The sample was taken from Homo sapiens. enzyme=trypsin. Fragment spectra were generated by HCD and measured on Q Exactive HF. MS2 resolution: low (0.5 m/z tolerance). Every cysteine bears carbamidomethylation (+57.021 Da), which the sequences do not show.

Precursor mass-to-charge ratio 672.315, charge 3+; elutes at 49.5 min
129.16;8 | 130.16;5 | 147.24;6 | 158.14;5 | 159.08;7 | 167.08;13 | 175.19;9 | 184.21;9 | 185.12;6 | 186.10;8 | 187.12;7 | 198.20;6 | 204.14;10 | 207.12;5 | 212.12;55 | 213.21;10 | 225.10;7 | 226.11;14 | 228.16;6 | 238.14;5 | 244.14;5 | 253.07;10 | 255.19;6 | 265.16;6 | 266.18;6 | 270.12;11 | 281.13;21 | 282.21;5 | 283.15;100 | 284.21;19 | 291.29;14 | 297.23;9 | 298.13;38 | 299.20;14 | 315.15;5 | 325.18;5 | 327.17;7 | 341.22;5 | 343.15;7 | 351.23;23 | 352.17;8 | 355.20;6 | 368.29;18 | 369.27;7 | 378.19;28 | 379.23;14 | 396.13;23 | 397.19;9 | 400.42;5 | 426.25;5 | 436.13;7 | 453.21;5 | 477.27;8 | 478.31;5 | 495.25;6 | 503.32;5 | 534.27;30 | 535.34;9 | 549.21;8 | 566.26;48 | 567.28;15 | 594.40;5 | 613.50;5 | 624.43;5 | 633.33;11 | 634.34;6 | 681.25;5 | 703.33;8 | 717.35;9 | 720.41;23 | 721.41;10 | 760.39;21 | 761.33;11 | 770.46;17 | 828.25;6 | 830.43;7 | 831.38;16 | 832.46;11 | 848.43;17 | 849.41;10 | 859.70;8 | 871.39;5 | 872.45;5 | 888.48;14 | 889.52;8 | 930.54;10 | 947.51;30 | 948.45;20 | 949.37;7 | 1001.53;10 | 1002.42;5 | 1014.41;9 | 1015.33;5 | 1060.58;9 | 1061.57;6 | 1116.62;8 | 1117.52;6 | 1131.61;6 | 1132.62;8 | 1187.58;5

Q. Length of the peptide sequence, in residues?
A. Residue count: 17.

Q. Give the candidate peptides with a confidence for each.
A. CHPQTGFADIQGHPFFR (prob. 99%)

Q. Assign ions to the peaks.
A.
y(1)	175.19
y(4)	566.26
y(5)	703.33
y(6)	760.39
y(7)	888.48
y(8)	1001.53
y(9)	1116.62
y(10)	1187.58
y(10)^2	594.40
b(2)	298.13
b(5)	624.43
b(6)	681.25
b(7)	828.25
b(9)	1014.41
y(1)-NH3	158.14
a(2)	270.12
y(4) M+1	567.28
y(6) M+1	761.33
y(7) M+1	889.52
y(8) M+1	1002.42
b(9) M+1	1015.33
y(9) M+1	1117.52

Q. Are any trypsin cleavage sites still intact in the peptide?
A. No missed cleavages.

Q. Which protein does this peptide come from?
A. Protein kinase C iota type (PRKCI, P41743), residues 507 to 523.

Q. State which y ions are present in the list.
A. y1, y4, y5, y6, y7, y8, y9 and y10.

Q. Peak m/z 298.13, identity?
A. You are looking at b(2) at m/z 298.13, which corresponds to the first 2 residues (CH), charge 1+.